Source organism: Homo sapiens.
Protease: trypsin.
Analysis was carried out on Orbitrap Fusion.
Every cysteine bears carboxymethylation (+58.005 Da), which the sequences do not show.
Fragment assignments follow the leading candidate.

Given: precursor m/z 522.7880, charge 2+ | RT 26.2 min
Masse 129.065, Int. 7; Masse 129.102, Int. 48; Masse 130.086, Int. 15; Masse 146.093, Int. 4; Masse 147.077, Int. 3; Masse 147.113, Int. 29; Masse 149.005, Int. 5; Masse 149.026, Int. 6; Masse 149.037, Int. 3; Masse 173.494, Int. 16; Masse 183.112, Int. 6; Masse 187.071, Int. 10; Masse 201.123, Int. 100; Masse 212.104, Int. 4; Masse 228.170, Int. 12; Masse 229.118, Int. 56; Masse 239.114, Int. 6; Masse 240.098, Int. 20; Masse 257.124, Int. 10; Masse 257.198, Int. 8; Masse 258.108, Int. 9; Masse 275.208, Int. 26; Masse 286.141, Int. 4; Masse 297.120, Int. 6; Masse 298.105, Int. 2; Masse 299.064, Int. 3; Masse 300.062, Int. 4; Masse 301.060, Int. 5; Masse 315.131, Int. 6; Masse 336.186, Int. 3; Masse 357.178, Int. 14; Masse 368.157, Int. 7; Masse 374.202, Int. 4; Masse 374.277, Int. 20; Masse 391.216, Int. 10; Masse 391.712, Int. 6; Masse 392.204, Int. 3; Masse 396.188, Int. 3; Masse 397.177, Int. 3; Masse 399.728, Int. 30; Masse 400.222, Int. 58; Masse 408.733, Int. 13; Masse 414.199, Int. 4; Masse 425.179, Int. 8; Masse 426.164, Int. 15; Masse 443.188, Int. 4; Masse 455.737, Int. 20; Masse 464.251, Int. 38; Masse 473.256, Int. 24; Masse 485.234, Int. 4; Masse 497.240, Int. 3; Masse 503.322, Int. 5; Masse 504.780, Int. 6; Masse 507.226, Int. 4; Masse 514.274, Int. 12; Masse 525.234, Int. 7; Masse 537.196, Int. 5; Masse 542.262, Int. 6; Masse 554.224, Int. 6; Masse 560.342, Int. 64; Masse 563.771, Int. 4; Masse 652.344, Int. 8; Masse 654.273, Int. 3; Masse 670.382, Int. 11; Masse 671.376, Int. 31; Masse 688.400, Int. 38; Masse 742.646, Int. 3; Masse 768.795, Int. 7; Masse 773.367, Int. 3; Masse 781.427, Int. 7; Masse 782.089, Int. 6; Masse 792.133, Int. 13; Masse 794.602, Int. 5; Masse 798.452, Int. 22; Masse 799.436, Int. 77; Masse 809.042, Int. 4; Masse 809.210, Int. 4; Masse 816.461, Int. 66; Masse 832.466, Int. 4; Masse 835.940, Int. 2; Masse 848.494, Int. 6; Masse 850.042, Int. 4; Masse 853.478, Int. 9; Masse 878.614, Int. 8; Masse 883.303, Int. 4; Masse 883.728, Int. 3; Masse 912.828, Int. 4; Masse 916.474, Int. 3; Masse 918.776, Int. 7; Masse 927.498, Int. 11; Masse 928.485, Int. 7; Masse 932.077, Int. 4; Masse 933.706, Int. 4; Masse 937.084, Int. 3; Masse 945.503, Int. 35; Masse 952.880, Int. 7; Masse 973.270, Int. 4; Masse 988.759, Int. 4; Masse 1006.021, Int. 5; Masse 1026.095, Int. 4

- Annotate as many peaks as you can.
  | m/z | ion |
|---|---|
| 147.113 | y1 |
| 275.208 | y2 |
| 374.277 | y3 |
| 503.322 | y4 |
| 560.342 | y5 |
| 688.400 | y6 |
| 816.461 | y7 |
| 408.733 | y7++ |
| 945.503 | y8 |
| 473.256 | y8++ |
| 229.118 | b2 |
| 357.178 | b3 |
| 485.234 | b4 |
| 542.262 | b5 |
| 129.102 | y1-H2O |
| 130.086 | y1-NH3 |
| 257.198 | y2-H2O |
| 670.382 | y6-H2O |
| 671.376 | y6-NH3 |
| 336.186 | y6-NH3++ |
| 798.452 | y7-H2O |
| 799.436 | y7-NH3 |
| 399.728 | y7-H2O++ |
| 400.222 | y7-NH3++ |
| 927.498 | y8-H2O |
| 928.485 | y8-NH3 |
| 464.251 | y8-H2O++ |
| 525.234 | b5-NH3 |
| 654.273 | b6-NH3 |
| 201.123 | a2 |
| 514.274 | parent-NH3++ |
| 187.071 | int. GE |
| 228.170 | int. VK |
| 240.098 | int. EQ-H2O |
| 257.124 | int. QQ |
| 258.108 | int. EQ |
| 286.141 | int. GEV |
| 297.120 | int. QGE-H2O |
| 315.131 | int. QGE |
| 414.199 | int. QGEV |
| 443.188 | int. EQQG |

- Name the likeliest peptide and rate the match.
  VEQQGEVKK
Confidence in the match: 99%

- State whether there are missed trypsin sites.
  missed=1; after K8.

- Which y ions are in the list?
  y1, y2, y3, y4, y5, y6, y7 and y8.

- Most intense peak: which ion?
  m/z 201.123 represents a2, namely the first 2 residues (VE), charge 1+, minus CO.